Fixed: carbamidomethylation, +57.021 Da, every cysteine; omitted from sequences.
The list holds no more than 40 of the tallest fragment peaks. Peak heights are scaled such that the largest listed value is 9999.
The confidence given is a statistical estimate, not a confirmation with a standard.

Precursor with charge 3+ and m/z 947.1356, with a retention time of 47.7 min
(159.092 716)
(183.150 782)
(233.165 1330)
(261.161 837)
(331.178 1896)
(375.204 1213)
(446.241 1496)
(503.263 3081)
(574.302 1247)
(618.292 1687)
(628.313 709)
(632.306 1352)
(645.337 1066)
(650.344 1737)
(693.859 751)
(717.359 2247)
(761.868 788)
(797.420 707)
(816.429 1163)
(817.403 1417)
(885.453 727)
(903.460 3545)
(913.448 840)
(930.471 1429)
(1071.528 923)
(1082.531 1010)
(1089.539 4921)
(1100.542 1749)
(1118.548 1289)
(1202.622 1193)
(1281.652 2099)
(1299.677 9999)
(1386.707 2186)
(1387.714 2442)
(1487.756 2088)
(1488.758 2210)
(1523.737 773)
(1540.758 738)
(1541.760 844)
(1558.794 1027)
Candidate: FLNAQAGDLSTYATSPIWSVVDGPW(+15.99)K [moderate] or FLNAQAGDLSTYATSPIWSVVDGP(+15.99)WK [very low]
Marked peaks (first sequence): 503.263 = y4, 618.292 = y5 +D, 717.359 = y6 +V, 816.429 = y7 +V, 903.460 = y8 +S, 1089.539 = y9 +W, 1202.622 = y10 +I, 1299.677 = y11 +P, 650.344 = y11++, 1386.707 = y12 +S, 693.859 = y12++, 1487.756 = y13 +T, 1558.794 = y14 +A, 261.161 = b2 +FL, 375.204 = b3 +N, 446.241 = b4 +A, 574.302 = b5 +Q, 645.337 = b6 +A, 930.471 = b9 +GDL, 1118.548 = b11 +ST, 331.178 = y2-H2O, 885.453 = y8-H2O, 1071.528 = y9-H2O, 1541.760 = y14-NH3, 628.313 = b6-NH3, 913.448 = b9-NH3, 1100.542 = b11-H2O, 233.165 = a2, 159.092 = W immonium, 1387.714 = y12 isotope, 1488.758 = y13 isotope

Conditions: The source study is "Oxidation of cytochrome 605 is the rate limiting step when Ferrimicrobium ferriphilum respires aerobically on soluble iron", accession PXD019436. Organism(s): Ferrimicrobium acidiphilum DSM 19497. Recorded for this sample: strain: DSM 19497; material: cells. The digesting enzyme was trypsin. Note that the data were acquired on Orbitrap Fusion with HCD fragmentation.